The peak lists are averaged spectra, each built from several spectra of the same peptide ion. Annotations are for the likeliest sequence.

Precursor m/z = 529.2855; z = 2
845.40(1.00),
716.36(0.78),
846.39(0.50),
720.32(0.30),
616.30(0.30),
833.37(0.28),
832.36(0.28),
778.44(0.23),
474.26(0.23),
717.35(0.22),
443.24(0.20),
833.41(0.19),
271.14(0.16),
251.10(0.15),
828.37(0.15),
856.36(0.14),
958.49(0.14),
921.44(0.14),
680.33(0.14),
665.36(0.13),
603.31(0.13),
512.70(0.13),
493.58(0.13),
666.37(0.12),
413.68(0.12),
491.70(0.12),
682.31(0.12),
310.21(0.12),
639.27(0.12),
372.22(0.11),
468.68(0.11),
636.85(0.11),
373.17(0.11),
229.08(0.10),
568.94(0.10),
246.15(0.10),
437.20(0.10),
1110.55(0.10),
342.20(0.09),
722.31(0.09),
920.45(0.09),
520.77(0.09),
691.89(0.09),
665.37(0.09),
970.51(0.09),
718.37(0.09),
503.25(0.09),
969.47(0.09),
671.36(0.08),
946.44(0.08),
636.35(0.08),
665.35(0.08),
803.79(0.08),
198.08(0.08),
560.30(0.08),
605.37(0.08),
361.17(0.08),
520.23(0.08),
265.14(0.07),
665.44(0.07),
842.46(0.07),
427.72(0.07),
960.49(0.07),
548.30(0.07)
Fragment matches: 246.15 is y(2) | 361.17 is y(3) | 474.26 is y(4) | 716.36 is y(6) | 845.40 is y(7) | 958.49 is y(8) | 342.20 is b(3) | 828.37 is y(7)-NH3 | 520.77 is parent-NH3++ | 846.39 is y(7) isotope
Plausible peptides:
- VLENQIDAR, 99%
Mods: none; Chemical formula: C44H76N14O16; Calculated monoisotopic mass: 1056.5564 Da; Order not fixed by the main ion series: N4-Q5, A8-R9

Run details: Species: Zea mays. The technique used to fragment the peptides was CID.